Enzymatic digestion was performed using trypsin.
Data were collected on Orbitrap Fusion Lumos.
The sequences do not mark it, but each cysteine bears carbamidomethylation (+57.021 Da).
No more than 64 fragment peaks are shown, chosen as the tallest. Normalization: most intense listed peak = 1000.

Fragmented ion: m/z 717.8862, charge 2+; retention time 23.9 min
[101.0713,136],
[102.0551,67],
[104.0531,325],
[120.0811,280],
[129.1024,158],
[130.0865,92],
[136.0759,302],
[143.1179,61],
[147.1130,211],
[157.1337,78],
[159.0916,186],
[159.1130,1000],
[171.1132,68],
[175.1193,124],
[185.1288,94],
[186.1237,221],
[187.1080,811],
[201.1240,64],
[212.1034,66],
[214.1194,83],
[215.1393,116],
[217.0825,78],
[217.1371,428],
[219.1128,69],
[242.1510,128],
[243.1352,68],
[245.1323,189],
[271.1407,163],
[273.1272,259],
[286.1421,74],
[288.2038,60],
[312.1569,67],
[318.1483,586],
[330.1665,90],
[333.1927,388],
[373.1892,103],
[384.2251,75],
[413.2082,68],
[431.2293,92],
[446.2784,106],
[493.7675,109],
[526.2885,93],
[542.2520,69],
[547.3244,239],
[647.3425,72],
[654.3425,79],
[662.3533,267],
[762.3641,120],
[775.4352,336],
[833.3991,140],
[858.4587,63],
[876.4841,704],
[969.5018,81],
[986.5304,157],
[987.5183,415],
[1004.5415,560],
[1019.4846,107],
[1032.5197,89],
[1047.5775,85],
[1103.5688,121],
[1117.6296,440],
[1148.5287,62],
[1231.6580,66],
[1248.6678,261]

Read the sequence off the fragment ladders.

The precursor at m/z 717.8862, charge 2+, has a neutral mass of 1433.758 Da.

y-ion ladder, read starting at the C-terminus, from H2O plus a proton (19.018):
y1 147.1130: +128.0952 = K
y2 333.1927: +186.0797 = W
y3 446.2784: +113.0857 = L/I
y4 547.3244: +101.0460 = T
y5 662.3533: +115.0289 = D
y6 775.4352: +113.0819 = L/I
y7 876.4841: +101.0489 = T
y8 1004.5415: +128.0574 = Q
y9 1117.6296: +113.0881 = L/I
y10 1248.6678: +131.0382 = M
Intact peptide (MH+) less the final y ion: 186.10 = possibly W, or S + V (order not shown)

b ladder, read from the N-terminal end, beginning with a proton (1.007):
b2 187.1080: +186.1007 = possibly S + V (order not shown)
b3 318.1483: +131.0403 = M
b4 431.2293: +113.0810 = L/I

Reading, N- to C-terminus: [gap 186.1007]MLQTLDTLWK (unresolved stretches are given as masses). Each L may be isoleucine.

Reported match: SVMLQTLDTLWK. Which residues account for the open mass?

SV accounts for the 186.1007 gap (calc. 186.100).
Whole peptide: calculated 1433.759 Da, measured 1433.758.

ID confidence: almost certain, 99%
Assignments: imm Q = 101.07, imm M = 104.05, y1-18 = 129.10, y1-17 = 130.09, y1 = 147.11, imm W = 159.09, a2 = 159.11, b2 = 187.11, internal TL = 215.14, internal DT = 217.08, internal ML-28 = 217.14, internal LQ = 242.15, internal ML = 245.13, internal TLD-18 = 312.16, b3 = 318.15, internal TLD = 330.17, y2 = 333.19, internal MLQ = 373.19, b4 = 431.23, y3 = 446.28, y8-18(2+) = 493.77, y4 = 547.32, y5 = 662.35, y6 = 775.44, y7 = 876.48, y8-18 = 986.53, y8-17 = 987.52, y8 = 1004.54, y9 = 1117.63, y10 = 1248.67